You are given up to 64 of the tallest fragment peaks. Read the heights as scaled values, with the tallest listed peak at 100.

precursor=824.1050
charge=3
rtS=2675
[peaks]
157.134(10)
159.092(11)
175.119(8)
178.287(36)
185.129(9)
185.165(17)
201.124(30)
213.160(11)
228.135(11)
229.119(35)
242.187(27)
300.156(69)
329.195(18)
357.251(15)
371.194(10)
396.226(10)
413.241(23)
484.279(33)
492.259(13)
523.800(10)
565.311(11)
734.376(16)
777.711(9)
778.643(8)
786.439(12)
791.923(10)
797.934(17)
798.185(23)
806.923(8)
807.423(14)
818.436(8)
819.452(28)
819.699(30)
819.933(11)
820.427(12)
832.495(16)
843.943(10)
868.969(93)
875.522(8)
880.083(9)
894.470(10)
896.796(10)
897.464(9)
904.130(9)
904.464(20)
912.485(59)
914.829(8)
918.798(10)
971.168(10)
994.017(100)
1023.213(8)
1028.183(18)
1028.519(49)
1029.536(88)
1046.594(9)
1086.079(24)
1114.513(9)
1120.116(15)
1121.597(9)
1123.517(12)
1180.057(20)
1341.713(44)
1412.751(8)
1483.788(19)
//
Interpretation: DLALAYSPGVAAPC[+57.0215]LEIEKDPLK
Probability correct: 99%
Calculated mass: 2469.2825 Da
Precursor error: +4.3 ppm
Intensity explained: 55%
Assigned peaks:
internal LA-CO 157.134
internal LA 185.129
a2 201.124
internal GVA 228.135
b2 229.119
y2-H2O 242.187
b3 300.156
y3 357.251
internal PGVAA 396.226
b4 413.241
b5 484.279
b7 734.376
p-NH3+++ 818.436
y16++ 868.969
y17++ 912.485
y18++ 994.017
y19++ 1029.536
y20++ 1086.079
y21++ 1121.597
y11 1341.713
y12 1412.751
y13 1483.788

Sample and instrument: In terms of species, the sample is from Escherichia coli. Conditions of this sample: fraction: peptide SEC fraction 6. Enzyme used for proteolysis: trypsin. MS instrument: Orbitrap Fusion Lumos | fragmentation: HCD.